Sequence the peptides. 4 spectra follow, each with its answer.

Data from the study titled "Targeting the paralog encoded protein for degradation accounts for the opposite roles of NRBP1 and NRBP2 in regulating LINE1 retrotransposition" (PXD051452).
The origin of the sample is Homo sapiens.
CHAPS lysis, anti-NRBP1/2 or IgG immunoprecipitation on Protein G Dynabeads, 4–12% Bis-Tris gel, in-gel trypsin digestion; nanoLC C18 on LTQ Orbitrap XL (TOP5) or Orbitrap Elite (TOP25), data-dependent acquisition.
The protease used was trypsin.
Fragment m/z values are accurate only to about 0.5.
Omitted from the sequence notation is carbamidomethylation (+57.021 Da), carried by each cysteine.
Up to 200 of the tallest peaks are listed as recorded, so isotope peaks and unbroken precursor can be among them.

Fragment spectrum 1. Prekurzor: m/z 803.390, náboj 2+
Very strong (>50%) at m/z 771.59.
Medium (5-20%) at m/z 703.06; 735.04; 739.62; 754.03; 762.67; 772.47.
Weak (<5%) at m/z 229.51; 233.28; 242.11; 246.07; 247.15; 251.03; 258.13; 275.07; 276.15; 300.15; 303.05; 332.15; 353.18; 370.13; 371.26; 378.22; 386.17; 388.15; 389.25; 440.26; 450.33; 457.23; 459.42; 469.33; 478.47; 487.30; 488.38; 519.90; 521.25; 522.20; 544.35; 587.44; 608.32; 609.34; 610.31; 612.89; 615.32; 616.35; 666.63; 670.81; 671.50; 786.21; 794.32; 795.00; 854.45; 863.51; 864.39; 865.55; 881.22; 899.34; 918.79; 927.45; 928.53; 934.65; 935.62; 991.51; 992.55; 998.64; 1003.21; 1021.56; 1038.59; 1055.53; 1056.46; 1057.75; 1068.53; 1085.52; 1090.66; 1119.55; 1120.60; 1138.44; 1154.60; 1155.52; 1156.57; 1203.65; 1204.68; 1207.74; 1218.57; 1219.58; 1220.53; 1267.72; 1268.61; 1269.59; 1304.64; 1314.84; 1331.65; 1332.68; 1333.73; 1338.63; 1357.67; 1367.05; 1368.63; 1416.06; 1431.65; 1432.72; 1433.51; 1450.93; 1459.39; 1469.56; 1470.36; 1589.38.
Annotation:
m/z 991.51: y8
m/z 1119.55: y9
m/z 1218.57: y10
m/z 1331.65: y11
m/z 735.04: y12++
m/z 275.07: b2
m/z 370.13: b3-H2O
m/z 794.32: precursor-H2O++
m/z 371.26: b3-H2O iso1
m/z 992.55: y8 iso1
m/z 1120.60: y9 iso1
m/z 1219.58: y10 iso1
m/z 1332.68: y11 iso1
Sequence: HHLVQHM[Oxidation]VSAM[Oxidation]QR - 90%
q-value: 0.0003

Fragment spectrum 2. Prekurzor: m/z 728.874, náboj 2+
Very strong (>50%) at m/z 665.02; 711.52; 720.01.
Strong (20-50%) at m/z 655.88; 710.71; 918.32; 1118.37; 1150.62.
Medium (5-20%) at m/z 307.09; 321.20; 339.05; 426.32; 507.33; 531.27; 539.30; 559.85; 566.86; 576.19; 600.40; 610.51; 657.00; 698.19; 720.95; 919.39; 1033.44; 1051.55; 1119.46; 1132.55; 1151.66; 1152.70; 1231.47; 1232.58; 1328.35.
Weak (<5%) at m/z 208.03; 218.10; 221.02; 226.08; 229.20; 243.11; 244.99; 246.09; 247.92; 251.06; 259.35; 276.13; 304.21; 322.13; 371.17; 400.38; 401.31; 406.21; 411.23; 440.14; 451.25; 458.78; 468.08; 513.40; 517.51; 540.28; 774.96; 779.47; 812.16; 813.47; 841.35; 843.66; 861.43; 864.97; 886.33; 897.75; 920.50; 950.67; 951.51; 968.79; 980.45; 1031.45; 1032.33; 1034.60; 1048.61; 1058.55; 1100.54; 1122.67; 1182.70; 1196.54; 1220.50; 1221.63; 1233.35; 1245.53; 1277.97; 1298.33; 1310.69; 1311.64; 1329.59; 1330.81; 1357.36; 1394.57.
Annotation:
m/z 307.09: y2
m/z 406.21: y3
m/z 861.43: y7
m/z 918.32: y8
m/z 1031.45: y9
m/z 1118.37: y10
m/z 559.85: y10++
m/z 1231.47: y11
m/z 665.02: y12++
m/z 339.05: b3
m/z 426.32: b4
m/z 539.30: b5
m/z 813.47: b8
m/z 1051.55: b10
m/z 1150.62: b11
m/z 321.20: b3-H2O
m/z 1033.44: b10-H2O
m/z 1132.55: b11-H2O
m/z 655.88: b12++ or y12-H2O++
m/z 720.01: precursor-H2O++
m/z 540.28: b5 iso1
m/z 919.39: y8 iso1
m/z 1034.60: b10-H2O iso1
m/z 1119.46: y10 iso1
m/z 1151.66: b11 iso1
m/z 1232.58: y11 iso1
Sequence: KPISLGCGHTVCK - 99%
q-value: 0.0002

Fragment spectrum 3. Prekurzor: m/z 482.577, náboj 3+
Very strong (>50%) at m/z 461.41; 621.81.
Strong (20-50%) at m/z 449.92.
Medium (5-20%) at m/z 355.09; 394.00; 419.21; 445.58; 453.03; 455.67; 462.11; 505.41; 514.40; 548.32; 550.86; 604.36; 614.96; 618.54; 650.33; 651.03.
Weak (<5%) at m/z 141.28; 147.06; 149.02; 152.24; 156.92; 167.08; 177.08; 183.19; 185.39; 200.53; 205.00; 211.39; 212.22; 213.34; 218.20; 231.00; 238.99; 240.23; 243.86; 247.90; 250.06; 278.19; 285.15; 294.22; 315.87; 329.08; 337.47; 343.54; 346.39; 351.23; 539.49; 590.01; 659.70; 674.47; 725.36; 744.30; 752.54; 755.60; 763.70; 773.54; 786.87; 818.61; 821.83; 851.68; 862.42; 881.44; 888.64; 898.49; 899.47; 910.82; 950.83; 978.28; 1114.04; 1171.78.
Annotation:
m/z 449.92: y8++
m/z 514.40: y9++
m/z 419.21: b3
m/z 548.32: b4
m/z 550.86: b9++
m/z 614.96: b10++
m/z 650.33: b11++
m/z 329.08: y3-NH3
m/z 505.41: y9-H2O++
Sequence: RM[Oxidation]DEPVRAEQAK - 99%
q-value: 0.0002

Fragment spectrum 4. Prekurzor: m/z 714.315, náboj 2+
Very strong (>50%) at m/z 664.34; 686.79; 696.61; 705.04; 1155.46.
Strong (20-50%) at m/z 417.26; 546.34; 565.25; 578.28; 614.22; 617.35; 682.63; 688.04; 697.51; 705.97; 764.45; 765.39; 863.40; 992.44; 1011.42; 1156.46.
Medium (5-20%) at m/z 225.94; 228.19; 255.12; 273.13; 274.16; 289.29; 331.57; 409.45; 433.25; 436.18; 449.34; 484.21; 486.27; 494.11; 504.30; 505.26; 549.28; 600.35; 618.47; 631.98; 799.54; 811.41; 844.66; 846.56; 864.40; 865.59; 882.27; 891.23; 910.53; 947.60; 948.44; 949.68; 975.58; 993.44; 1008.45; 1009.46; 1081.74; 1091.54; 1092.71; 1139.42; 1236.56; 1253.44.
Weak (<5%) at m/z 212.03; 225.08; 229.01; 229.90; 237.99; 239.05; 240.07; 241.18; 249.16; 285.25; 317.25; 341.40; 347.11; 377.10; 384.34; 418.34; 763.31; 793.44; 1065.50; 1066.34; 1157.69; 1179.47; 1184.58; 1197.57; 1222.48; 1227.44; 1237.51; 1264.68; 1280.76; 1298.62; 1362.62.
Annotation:
m/z 289.29: y2
m/z 417.26: y3
m/z 546.34: y4
m/z 617.35: y5
m/z 764.45: y6
m/z 1184.58: y9
m/z 664.34: b5
m/z 811.41: b6
m/z 882.27: b7
m/z 1011.42: b8
m/z 1139.42: b9
m/z 1253.44: b10
m/z 600.35: y5-NH3
m/z 793.44: b6-H2O
m/z 1236.56: b10-NH3
m/z 705.04: precursor-H2O++
m/z 418.34: y3 iso1
m/z 618.47: y5 iso1
m/z 765.39: y6 iso1
m/z 1237.51: b10-NH3 iso1
Sequence: DQYEQM[Oxidation]AEKNR - 99%
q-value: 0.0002